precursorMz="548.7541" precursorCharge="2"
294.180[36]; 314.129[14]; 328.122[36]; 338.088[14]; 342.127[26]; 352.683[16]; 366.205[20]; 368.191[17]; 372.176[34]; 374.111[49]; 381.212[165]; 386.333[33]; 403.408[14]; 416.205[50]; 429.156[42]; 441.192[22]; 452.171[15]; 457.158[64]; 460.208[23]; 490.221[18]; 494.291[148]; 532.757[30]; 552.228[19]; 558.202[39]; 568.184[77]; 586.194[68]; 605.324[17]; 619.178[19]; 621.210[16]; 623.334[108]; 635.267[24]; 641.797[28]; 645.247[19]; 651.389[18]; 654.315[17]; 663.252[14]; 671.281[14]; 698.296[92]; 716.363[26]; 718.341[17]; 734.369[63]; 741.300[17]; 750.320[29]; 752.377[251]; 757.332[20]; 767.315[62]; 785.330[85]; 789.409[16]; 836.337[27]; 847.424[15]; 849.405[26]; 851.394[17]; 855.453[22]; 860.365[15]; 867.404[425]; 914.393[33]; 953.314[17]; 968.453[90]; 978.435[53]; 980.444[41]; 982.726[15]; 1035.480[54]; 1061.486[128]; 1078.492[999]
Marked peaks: 294.180 = y2 | 372.176 = internal EEL | 381.212 = y3 | 457.158 = b4-NH3 | 494.291 = y4 | 586.194 = b5-NH3 | 605.324 = y5-H2O | 623.334 = y5 | 698.296 = b6-H2O | 734.369 = y6-H2O | 752.377 = y6 | 785.330 = b7-H2O | 849.405 = y7-H2O | 867.404 = y7 | 968.453 = y8
Assignment: QTDEELSFK
Confidence in the match: firm
Alternative assignments: n/a
Precursor error: -13.5 ppm; Matched intensity: 41%; Cleavages seen: 7 of 8; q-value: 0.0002; Source protein: Actin cytoskeleton-regulatory complex protein SLA1 (PDIGIT_LOCUS5138, A0A9W4XHH1); Position in protein: 82-90; Protein's organism: Periconia digitata; Observed mass: 1095.494 Da; Stretches of unproven order: F8-K9

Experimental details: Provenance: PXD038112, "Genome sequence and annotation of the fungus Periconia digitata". The sample comes from Periconia digitata. The sample: strain: Y3 (CNCM I-4278); material: mycelium. The protease here was trypsin. Instrument | timsTOF Pro.